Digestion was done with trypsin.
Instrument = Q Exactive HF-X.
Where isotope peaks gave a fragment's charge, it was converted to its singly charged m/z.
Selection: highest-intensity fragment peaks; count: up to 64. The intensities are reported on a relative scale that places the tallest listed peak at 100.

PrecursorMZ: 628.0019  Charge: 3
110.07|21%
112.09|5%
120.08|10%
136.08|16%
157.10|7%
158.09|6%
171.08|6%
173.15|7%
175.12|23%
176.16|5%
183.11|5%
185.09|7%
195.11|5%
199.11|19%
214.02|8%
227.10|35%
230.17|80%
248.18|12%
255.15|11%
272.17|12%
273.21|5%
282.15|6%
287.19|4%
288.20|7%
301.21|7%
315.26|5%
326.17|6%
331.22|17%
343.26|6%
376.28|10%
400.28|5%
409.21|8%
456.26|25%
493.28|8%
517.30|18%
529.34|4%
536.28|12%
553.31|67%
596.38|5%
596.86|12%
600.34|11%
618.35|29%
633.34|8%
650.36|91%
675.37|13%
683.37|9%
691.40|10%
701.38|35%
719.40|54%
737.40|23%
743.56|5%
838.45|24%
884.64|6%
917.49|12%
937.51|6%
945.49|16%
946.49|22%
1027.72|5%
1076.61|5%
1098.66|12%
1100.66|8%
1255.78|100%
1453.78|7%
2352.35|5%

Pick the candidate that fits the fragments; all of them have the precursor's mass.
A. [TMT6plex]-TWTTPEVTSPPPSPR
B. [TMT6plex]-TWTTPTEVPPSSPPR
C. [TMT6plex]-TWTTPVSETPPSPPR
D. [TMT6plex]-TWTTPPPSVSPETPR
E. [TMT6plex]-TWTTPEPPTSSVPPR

A.

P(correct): 0.99
Peak labels:
ion	m/z
immonium R-NH3	112.09
int(SP-CO)	157.10
y1-NH3	158.09
y1	175.12
int(SP)	185.09
int(PP)	195.11
int(TP)	199.11
int(PE)	227.10
whole tag	230.17
y2-NH3	255.15
y2	272.17
int(SPP)	282.15
int(PEV)	326.17
b1	331.22
y4	456.26
b2	517.30
y5-NH3	536.28
y5	553.31
b3-H2O	600.34
b3	618.35
y6-NH3	633.34
y6	650.36
a4	691.40
b4-H2O	701.38
b4	719.40
y7	737.40
y8	838.45
a6	917.49
y9	937.51
b6	945.49